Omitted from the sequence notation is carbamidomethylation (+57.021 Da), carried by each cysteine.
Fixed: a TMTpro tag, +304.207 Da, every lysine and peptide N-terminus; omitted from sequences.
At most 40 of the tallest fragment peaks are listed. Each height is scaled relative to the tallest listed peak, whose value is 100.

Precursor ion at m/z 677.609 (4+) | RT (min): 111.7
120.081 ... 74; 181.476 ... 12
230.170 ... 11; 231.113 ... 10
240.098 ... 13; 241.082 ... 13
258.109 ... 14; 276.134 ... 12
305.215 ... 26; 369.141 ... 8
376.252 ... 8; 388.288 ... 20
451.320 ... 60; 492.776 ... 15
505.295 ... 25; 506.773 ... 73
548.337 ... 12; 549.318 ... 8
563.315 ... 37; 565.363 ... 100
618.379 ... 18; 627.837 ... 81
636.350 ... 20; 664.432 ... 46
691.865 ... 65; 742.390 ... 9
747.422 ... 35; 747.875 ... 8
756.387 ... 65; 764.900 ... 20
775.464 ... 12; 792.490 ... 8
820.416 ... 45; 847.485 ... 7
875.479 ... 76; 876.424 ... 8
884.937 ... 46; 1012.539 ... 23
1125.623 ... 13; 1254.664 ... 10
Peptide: AELEQHLEQEQEFQVNK
Reliability: 99%
Competing matches: none in contention
Mods: only the fixed ones
Matched intensity: 87%
Backbone bonds with an ion: 16 of 16
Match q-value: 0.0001
Precursor neutral mass: 2706.407 Da
Marked peaks:
120.081 ... 74 [F immonium]; 181.476 ... 12 [n/a]
230.170 ... 11 [n/a]; 231.113 ... 10 [n/a]
240.098 ... 13 [int. EQ-H2O]; 241.082 ... 13 [n/a]
258.109 ... 14 [int. EQ]; 276.134 ... 12 [int. FQ]
305.215 ... 26 [cleaved tag]; 369.141 ... 8 [n/a]
376.252 ... 8 [b_1]; 388.288 ... 20 [n/a]
451.320 ... 60 [y_1]; 492.776 ... 15 [n/a]
505.295 ... 25 [b_2]; 506.773 ... 73 [b_6(2+)]
548.337 ... 12 [y_2-NH3]; 549.318 ... 8 [n/a]
563.315 ... 37 [b_7(2+)]; 565.363 ... 100 [y_2]
618.379 ... 18 [b_3]; 627.837 ... 81 [b_8(2+)]
636.350 ... 20 [n/a]; 664.432 ... 46 [y_3]
691.865 ... 65 [b_9(2+)]; 742.390 ... 9 [n/a]
747.422 ... 35 [b_4]; 747.875 ... 8 [b_10-NH3(2+)]
756.387 ... 65 [b_10(2+)]; 764.900 ... 20 [n/a]
775.464 ... 12 [y_4-NH3]; 792.490 ... 8 [y_4]
820.416 ... 45 [b_11(2+)]; 847.485 ... 7 [a_5]
875.479 ... 76 [b_5]; 876.424 ... 8 [b_12-NH3(2+)]
884.937 ... 46 [b_12(2+)]; 1012.539 ... 23 [b_6]
1125.623 ... 13 [b_7]; 1254.664 ... 10 [b_8]

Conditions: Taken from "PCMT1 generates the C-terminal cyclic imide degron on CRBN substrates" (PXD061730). Organisms in this study: Homo sapiens and Mus musculus. Sample details: run type: fraction series; material: hippocampus; tmt channels: wild type and Crbn knockout mice (4 each); fraction: 14. Protease: trypsin. Fragmentation by HCD; spectra measured on Orbitrap Eclipse.